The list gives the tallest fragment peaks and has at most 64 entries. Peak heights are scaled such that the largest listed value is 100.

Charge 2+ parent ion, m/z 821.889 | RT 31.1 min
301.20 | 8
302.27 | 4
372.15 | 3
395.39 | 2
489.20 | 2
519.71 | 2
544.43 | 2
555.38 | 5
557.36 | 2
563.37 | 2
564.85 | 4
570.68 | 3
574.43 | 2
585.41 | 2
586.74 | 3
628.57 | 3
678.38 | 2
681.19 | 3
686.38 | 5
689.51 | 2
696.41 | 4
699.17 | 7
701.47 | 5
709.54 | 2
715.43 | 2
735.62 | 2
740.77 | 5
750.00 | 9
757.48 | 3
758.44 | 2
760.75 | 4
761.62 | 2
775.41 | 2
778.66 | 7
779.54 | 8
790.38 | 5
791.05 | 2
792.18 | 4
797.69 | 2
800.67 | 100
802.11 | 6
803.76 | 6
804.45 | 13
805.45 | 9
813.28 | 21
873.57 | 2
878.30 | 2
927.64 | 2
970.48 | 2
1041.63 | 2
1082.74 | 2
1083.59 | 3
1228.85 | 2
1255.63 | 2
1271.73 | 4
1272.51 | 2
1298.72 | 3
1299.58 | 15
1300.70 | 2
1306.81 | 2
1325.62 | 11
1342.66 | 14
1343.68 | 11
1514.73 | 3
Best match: [+43.0058]-TPGREDAAEETAAPGK (90%)
Chemical formula: C66H107N21O28 | Calculated monoisotopic mass: 1641.7594 Da | Backbone bonds with an ion: 7 of 15 | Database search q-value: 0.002 | Protein match: PTS system glucose-specific EIICBA component (ptsG, P20166) | Taxon: Bacillus subtilis | Residues the ladder does not order: G3-D6, A7-E9, T11-A12, P14-K16
Fragment assignments:
  301.20 y3
  372.15 y4
  544.43 y6
  681.19 b6-H2O
  699.17 b6
  701.47 y14^2
  750.00 y15^2
  970.48 b9
  1271.73 b12
  1325.62 b13-NH3
  1342.66 b13
  1343.68 b13 M+1

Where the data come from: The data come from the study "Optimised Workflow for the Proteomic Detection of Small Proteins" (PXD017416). The sample derives from Bacillus subtilis subsp. subtilis str. 168. The sample: strain: 168 trp+; material: cells; extract: Lys-C digest; method: LTQ Orbitrap Elite, CID. Note that fragmentation was by CID. Low-resolution MS/MS; allow 0.5 m/z on fragment masses.